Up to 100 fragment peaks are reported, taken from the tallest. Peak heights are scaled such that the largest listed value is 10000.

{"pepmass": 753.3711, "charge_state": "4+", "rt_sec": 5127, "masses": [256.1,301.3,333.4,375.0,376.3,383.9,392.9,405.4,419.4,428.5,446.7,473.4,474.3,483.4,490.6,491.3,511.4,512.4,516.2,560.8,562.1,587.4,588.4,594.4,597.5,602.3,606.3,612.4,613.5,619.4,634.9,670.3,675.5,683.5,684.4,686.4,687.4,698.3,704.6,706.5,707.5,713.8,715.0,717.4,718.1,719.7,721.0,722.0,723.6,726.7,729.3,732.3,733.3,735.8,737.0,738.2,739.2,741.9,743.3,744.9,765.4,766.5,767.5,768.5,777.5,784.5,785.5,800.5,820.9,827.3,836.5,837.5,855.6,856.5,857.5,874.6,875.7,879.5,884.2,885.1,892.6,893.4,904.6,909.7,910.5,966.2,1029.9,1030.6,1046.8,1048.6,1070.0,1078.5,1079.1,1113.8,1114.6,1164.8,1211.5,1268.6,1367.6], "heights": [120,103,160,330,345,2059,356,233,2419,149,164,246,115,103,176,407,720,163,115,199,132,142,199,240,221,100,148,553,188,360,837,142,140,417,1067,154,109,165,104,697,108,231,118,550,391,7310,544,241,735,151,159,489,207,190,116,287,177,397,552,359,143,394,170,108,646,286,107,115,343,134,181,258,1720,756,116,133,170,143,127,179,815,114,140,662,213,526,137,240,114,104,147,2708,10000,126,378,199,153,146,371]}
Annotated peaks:
m/z 909.7: y(15)²⁺
m/z 966.2: y(16)²⁺ +L
m/z 1078.5: y(18)²⁺ +PQ
m/z 719.7: y(18)³⁺
m/z 511.4: b(3) +[+229.1629]-APL
m/z 612.4: b(4) +T
m/z 683.5: b(5) +A
m/z 784.5: b(6) +T
m/z 855.6: b(7) +A
m/z 706.5: y(6)-H2O
m/z 594.4: b(4)-H2O
m/z 766.5: b(6)-H2O
m/z 383.9: b(6)-H2O²⁺
m/z 837.5: b(7)-H2O
m/z 419.4: b(7)-H2O²⁺
m/z 512.4: b(3) M+1
m/z 613.5: b(4) M+1
m/z 707.5: y(6)-H2O M+1
m/z 767.5: b(6)-H2O M+1
m/z 785.5: b(6) M+1
m/z 856.5: b(7) M+1
Suggested sequence: [+229.1629]-APLTATAPQLDDEEM[+15.9949]YSAHMPAHLR - 0.55; alternatively [+229.1629]-APLTATAPQLDDEEMYSAHM[+15.9949]PAHLR - 0.35
The peaks do not settle the modification site.
Taxon: Homo sapiens

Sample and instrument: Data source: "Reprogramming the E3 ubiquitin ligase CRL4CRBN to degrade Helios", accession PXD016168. This one is from Homo sapiens. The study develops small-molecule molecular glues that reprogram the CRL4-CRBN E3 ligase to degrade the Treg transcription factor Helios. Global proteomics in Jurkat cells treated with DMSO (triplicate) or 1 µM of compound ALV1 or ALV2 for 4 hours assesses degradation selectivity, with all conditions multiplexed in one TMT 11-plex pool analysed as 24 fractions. Experimental condition: run type: fraction series; strain: Jurkat; material: cells; health: T-cell acute lymphoblastic leukemia cell line; time: 4 hours; tmt channels: vehicle (DMSO) x3, ALV1 1 µM, ALV2 1 µM; fraction: 9. Digestion enzyme: trypsin. Spectra were acquired by CID fragmentation; the instrument was Orbitrap Fusion Lumos. MS2 resolution: low (0.5 m/z tolerance).